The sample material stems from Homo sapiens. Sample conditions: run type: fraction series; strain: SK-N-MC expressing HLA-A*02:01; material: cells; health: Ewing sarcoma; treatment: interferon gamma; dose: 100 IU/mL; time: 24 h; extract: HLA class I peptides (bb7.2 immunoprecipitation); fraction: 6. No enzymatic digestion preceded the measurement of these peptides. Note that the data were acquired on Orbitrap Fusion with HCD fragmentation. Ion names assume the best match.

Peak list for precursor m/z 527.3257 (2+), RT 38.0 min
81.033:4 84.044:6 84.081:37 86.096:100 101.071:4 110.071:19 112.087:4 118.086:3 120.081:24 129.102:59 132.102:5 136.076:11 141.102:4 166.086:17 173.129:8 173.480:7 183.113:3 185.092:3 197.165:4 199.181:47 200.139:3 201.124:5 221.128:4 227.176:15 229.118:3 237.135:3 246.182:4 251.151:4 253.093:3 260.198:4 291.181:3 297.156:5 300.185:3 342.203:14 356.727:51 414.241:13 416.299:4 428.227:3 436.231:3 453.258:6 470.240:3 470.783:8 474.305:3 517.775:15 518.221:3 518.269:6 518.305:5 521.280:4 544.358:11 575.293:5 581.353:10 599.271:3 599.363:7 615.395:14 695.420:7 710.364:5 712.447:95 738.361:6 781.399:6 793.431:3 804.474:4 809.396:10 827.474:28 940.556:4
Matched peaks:
m/z 132.102: y1
m/z 260.198: y2
m/z 416.299: y3
m/z 544.358: y4
m/z 615.395: y5
m/z 712.447: y6
m/z 356.727: y6^2
m/z 827.474: y7
m/z 414.241: y7^2
m/z 940.556: y8
m/z 470.783: y8^2
m/z 227.176: b2
m/z 342.203: b3
m/z 695.420: y6-NH3
m/z 199.181: a2
m/z 201.124: int(LD-CO)
m/z 229.118: int(LD)
m/z 297.156: int(PAQ)
m/z 453.258: int(PAQR)
m/z 581.353: int(PAQRK)
m/z 84.044: immonium Q-NH3
m/z 84.081: immonium K-NH3
m/z 86.096: immonium L/I
m/z 101.071: immonium Q
m/z 112.087: immonium R-NH3
Sequences that fit:
1. LLDPAQRKL, 99%
PTMs: none
Elemental formula: C47H84N14O13
Mass error: +2.5 ppm
Matched intensity: 63%
Bonds covered: 8 of 8
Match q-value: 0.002
Observed mass: 1052.637 Da
Residues the ladder does not order: none
Probably co-isolated: RAAEFYAKV, 2+, precursor 527.79. Ions: y1 118.086, y2 246.182, b4 428.227, b5 575.293, b6 738.361, b7 809.396